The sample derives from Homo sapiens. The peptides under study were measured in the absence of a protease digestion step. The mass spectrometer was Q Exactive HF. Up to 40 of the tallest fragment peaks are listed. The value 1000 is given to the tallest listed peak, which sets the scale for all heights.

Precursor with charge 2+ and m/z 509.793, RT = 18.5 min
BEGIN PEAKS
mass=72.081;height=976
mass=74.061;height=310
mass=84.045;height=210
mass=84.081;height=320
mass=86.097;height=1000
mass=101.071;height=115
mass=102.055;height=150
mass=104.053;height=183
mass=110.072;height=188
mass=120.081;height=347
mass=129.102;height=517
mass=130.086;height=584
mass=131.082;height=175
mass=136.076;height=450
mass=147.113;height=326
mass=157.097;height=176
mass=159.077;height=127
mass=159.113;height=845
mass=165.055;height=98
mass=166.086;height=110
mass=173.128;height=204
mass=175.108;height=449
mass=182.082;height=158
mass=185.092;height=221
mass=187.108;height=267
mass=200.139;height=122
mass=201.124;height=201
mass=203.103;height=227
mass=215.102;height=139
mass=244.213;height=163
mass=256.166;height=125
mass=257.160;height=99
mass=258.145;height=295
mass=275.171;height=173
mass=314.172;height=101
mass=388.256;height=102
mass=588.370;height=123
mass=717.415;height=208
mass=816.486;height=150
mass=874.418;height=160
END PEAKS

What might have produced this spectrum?
1. TTVESLIQK	0.99

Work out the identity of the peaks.
imm(V) at 72.08; a1 at 74.06; imm(E-H2O) at 84.05; imm(K-NH3) at 84.08; imm(L/I) at 86.10; imm(Q) at 101.07; imm(E) at 102.06; y1-H2O at 129.10; y1-NH3 at 130.09; y1 at 147.11; int(TV-CO) at 173.13; a2 at 175.11; b2-H2O at 185.09; int(TV) at 201.12; b2 at 203.10; y2-H2O at 257.16; y2-NH3 at 258.15; y2 at 275.17; y3 at 388.26; y5 at 588.37; y6 at 717.42; y7 at 816.49